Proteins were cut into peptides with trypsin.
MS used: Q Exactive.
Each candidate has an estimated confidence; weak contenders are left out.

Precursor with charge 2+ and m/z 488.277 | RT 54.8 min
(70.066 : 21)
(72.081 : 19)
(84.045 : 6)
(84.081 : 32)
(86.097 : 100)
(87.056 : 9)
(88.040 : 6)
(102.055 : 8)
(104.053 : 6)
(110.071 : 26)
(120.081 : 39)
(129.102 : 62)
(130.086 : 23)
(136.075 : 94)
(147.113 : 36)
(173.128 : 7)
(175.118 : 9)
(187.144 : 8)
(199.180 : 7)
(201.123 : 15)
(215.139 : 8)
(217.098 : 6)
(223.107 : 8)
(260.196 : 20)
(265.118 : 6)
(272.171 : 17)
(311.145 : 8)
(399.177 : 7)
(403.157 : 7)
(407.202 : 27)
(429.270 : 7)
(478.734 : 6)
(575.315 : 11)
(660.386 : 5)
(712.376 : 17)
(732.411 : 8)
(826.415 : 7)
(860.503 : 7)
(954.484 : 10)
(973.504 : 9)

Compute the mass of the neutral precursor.
974.539 Da; that is (m/z − 1.00728) times 2.

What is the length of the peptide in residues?
8 residues in total.

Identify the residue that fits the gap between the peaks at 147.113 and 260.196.
A gap of 113.083 fits leucine or isoleucine (L/I), residue mass 113.084.

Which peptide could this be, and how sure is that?
SILSWELK, probability 90%

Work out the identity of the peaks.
{"y1": 147.113, "y2": 260.196, "y4": 575.315, "b2": 201.123, "y1-H2O": 129.102, "y1-NH3": 130.086, "a2": 173.128, "Imm-E-H2O": 84.045, "Imm-K-NH3": 84.081, "Imm-L/I": 86.097, "Imm-E": 102.055}

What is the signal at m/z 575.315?
m/z 575.315 represents y4, namely the last 4 residues (WELK), charge 1+.

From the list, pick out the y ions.
y1, y2 and y4.